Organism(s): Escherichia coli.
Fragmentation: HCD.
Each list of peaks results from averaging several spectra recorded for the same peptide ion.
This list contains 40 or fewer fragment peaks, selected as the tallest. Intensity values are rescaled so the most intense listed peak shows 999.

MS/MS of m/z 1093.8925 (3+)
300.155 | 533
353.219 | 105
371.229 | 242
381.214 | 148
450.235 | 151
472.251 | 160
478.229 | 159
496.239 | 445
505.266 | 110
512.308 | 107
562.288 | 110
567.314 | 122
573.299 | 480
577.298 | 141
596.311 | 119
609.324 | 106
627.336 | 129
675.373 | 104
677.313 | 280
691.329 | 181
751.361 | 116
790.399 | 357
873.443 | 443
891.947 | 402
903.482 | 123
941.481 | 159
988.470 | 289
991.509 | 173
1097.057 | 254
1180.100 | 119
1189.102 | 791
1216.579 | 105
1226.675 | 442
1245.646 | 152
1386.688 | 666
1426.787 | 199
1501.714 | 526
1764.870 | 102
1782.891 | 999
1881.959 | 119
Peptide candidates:
- LDAVIDYLPSPVDVPAIN[+0.9840]GILDDGKDTPAER (confident)
Mods: deamidation on N18
Chemical formula: C145H231N35O51
Calculated mass: 3278.6558 Da
Organism: Escherichia coli
Annotation:
300.155 | 533 = b3
353.219 | 105 = ?
371.229 | 242 = ?
381.214 | 148 = b4-H2O
450.235 | 151 = ?
472.251 | 160 = y4
478.229 | 159 = ?
496.239 | 445 = internal PSPVD
505.266 | 110 = internal IDYL
512.308 | 107 = b5
562.288 | 110 = ?
567.314 | 122 = internal PAIN[+0.9840]GI
573.299 | 480 = y5
577.298 | 141 = ?
596.311 | 119 = ?
609.324 | 106 = b6-H2O
627.336 | 129 = b6
675.373 | 104 = ?
677.313 | 280 = ?
691.329 | 181 = ?
751.361 | 116 = y14 2+
790.399 | 357 = b7
873.443 | 443 = y8
891.947 | 402 = y17 2+
903.482 | 123 = b8
941.481 | 159 = y18 2+
988.470 | 289 = y9
991.509 | 173 = ?
1097.057 | 254 = y21 2+
1180.100 | 119 = y23-H2O 2+
1189.102 | 791 = y23 2+
1216.579 | 105 = y11
1226.675 | 442 = ?
1245.646 | 152 = y24 2+
1386.688 | 666 = y13
1426.787 | 199 = ?
1501.714 | 526 = y14
1764.870 | 102 = y17-H2O
1782.891 | 999 = y17
1881.959 | 119 = y18